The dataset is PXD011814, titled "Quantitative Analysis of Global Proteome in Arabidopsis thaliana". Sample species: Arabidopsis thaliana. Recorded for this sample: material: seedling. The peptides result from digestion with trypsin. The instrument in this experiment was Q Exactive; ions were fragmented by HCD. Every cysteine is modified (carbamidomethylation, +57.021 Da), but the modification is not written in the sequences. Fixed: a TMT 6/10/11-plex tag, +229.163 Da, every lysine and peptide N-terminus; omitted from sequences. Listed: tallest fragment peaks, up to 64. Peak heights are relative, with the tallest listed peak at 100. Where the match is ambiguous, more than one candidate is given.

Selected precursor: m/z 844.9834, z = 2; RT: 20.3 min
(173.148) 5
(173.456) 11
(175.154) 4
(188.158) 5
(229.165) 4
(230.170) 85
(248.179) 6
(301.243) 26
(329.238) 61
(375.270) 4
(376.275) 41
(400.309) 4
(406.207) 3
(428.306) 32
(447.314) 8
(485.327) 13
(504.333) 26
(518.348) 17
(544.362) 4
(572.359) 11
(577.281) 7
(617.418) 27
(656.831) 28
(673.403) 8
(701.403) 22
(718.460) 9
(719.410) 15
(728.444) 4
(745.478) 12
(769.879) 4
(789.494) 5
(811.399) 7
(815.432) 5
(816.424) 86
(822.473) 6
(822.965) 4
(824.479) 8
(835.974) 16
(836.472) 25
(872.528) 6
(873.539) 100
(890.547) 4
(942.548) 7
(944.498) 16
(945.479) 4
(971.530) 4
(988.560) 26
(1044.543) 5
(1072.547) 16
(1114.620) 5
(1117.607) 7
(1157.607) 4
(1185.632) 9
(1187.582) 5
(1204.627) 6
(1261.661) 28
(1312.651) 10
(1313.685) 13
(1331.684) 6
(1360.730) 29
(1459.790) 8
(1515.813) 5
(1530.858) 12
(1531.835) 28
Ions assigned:
376.275 → y_1
504.333 → y_2
617.418 → y_3
745.478 → y_4
873.539 → y_6
988.560 → y_7
1117.607 → y_8
1204.627 → y_9
1261.661 → y_10
1360.730 → y_11
329.238 → b_1
428.306 → b_2
485.327 → b_3
572.359 → b_4
701.403 → b_5
816.424 → b_6
944.498 → b_8
1072.547 → b_9
1185.632 → b_10
1313.685 → b_11
728.444 → y_4-17
971.530 → y_7-17
301.243 → a_1
400.309 → a_2
544.362 → a_4
673.403 → a_5
835.974 → precursor-18(2+)
836.472 → precursor-17(2+)
230.170 → whole tag
Suggested sequence: VVGSEN(deam)GAQLQK
Confidence in the match: 0.99
Competing matches: none in contention
PTMs: deamidation on N6
Molecular formula: C67[13C]8H127N17[15N]2O24
Mass error: +0.7 ppm
Order taken from the database: G7-A8